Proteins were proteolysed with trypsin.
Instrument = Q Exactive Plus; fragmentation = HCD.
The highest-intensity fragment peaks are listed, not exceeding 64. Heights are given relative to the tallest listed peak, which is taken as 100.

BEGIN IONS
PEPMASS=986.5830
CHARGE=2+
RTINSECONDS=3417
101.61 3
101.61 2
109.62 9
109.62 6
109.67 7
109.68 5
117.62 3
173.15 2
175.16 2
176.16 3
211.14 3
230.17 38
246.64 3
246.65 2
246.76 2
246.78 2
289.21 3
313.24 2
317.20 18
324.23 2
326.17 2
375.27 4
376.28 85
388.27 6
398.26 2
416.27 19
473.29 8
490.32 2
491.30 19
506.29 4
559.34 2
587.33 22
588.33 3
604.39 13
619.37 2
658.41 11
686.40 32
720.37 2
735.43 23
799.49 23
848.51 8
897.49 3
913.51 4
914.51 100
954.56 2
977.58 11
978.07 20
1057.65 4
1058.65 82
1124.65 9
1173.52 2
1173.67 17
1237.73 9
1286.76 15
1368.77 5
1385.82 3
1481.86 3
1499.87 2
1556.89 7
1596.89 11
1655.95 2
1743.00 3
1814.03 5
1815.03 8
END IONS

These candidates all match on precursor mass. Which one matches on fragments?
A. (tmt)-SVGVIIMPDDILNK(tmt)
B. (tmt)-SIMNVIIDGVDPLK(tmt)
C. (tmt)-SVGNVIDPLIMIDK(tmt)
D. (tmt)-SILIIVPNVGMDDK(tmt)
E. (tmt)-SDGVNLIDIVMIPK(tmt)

C, (tmt)-SVGNVIDPLIMIDK(tmt). Matches (b and y ions) = 9 for A, 4 for B, 24 for C, 6 for D and 5 for E.

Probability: 99%
Annotation:
211.14,internal PL
230.17,tag ion
289.21,a(1)
317.20,b(1)
324.23,internal PLI
326.17,internal IDP
376.28,y(1)
388.27,a(2)
398.26,b(2)-H2O
416.27,b(2)
473.29,b(3)
491.30,y(2)
559.34,a(4)
587.33,b(4)
604.39,y(3)
658.41,a(5)
686.40,b(5)
735.43,y(4)
799.49,b(6)
848.51,y(5)
897.49,b(7)-NH3
914.51,b(7)
977.58,prec-H2O 2+
978.07,prec-NH3 2+
1058.65,y(7)
1124.65,b(9)
1173.67,y(8)
1237.73,b(10)
1286.76,y(9)
1368.77,b(11)
1385.82,y(10)
1481.86,b(12)
1499.87,y(11)
1556.89,y(12)
1596.89,b(13)
1655.95,y(13)